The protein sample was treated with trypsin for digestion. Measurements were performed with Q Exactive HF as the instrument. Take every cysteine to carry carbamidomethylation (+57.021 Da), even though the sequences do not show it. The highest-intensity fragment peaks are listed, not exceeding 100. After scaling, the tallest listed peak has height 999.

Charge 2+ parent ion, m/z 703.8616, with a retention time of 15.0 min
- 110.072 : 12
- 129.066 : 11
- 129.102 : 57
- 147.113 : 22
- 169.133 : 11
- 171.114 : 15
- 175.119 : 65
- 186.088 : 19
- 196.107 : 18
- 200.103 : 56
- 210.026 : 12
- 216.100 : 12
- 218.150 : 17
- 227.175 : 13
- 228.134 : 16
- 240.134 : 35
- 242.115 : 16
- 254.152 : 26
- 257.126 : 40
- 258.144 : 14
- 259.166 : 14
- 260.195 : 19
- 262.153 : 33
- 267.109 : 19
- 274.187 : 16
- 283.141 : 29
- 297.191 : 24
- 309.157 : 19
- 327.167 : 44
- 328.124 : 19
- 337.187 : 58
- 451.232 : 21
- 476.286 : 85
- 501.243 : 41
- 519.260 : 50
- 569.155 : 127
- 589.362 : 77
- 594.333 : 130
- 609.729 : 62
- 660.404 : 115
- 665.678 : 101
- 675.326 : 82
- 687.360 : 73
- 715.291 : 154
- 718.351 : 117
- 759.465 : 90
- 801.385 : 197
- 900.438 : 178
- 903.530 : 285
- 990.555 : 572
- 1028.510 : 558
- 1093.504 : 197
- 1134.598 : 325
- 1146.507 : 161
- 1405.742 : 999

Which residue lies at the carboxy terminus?
R = arginine.

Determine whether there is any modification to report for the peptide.
No modifications to list.

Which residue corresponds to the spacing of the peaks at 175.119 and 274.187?
The gap is 99.068, which matches valine (V), residue mass 99.068.

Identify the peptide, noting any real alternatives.
GGASGSSGSVALTTVR
Probability correct: 0.90

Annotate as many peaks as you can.
175.119 y1, 274.187 y2, 476.286 y4, 589.362 y5, 660.404 y6, 759.465 y7, 903.530 y9, 990.555 y10, 1134.598 y12, 186.088 b3, 216.100 int(GAS), 240.134 int(SVA-H2O), 258.144 int(SVA)

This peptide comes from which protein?
Ribosome biogenesis protein NOP53 (CHLRE_07g348250v5, A0A2K3DL40), residues 216 to 231.

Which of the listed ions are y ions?
y1, y2, y4, y5, y6, y7, y9, y10 and y12.

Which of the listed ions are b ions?
b3.